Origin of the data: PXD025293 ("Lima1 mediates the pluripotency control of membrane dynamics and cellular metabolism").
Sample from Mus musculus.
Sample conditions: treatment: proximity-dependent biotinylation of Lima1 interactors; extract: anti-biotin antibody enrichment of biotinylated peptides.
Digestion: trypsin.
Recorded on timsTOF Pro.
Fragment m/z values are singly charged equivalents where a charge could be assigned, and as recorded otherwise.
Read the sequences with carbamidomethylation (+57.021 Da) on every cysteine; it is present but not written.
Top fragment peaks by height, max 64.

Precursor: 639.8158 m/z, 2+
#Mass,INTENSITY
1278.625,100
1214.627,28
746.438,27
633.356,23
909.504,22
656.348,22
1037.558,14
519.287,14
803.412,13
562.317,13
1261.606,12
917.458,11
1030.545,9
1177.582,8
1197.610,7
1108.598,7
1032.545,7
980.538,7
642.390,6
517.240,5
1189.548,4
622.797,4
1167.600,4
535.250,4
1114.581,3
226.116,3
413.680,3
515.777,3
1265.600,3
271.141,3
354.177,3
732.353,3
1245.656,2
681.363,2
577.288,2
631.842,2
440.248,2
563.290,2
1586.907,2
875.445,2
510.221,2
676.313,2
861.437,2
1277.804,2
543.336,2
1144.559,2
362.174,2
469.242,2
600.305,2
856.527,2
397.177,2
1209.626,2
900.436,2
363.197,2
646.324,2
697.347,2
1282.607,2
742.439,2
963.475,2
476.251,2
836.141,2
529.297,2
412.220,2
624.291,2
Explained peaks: 363.197 [y3 +STR], 519.287 [y5 +GV], 656.348 [y6 +H], 803.412 [y7 +F], 917.458 [y8 +N], 1030.545 [y9 +L], 515.777 [y9++], 1177.582 [y10 +M[+15.9949]], 362.174 [b3 +TM[+15.9949]L], 900.436 [y8-NH3], 412.220 [b4-CH4SO], 1278.625 [precursor]
Peptide candidates:
1) TM[+15.9949]LNFHGVSTR (firm, 99%)
Chemical formula: C54H87N17O17S
Monoisotopic mass: 1277.6187 Da
Share of listed intensity explained: 41%
Bond coverage: 7 of 10
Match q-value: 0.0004
From protein: L-threonine 3-dehydrogenase, mitochondrial (Tdh, Q8K3F7)
Position in protein: 358-368
Species: Mus musculus
Neutral mass: 1277.617 Da
Termini: one end was not made by the enzyme
Residues whose order the peaks leave open: G7-V8, S9-R11